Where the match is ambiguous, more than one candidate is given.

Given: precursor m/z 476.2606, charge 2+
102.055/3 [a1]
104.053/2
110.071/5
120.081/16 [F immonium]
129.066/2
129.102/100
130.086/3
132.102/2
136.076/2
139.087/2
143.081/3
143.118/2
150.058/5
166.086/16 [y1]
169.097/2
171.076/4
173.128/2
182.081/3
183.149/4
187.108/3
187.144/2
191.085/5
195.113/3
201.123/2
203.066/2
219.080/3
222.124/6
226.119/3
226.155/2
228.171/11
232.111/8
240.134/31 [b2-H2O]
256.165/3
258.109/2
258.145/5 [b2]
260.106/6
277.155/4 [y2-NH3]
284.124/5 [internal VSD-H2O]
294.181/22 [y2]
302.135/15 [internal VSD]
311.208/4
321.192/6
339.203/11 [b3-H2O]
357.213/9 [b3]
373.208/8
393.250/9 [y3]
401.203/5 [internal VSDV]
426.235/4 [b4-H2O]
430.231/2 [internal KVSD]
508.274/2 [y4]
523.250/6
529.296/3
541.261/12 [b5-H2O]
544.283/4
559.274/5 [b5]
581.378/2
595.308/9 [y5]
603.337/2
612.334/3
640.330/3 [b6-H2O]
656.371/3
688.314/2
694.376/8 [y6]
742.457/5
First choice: EKVSDVKF (99%)
Modified residues: none | Elemental formula: C43H70N10O14 | Explained intensity: 43% | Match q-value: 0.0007 | Source protein: WD repeat-containing protein 46 (wdr-46, Q19873) | Neutral mass: 950.507 Da | Termini: one end was not made by the enzyme | Order not fixed by the main ion series: E1-K2

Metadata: The origin of the sample is Caenorhabditis elegans. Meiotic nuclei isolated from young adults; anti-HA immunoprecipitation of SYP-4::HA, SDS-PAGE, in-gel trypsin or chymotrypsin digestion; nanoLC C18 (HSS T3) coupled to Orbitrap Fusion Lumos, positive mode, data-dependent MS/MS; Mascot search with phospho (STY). Recorded for this sample: strain: syp-4::ha(ie29); gfp::cosa-1(meIs8); genotype: HA-tagged SYP-4, GFP-tagged COSA-1; material: meiotic nuclei from germline; time: young adult (48 hours after L1); medium: peptone-enriched nematode growth medium with E. coli OP50; treatment: bait: anti-HA antibody (SYP-4::HA); extract: anti-HA immunoprecipitation, in-gel digestion. Digested with chymotrypsin.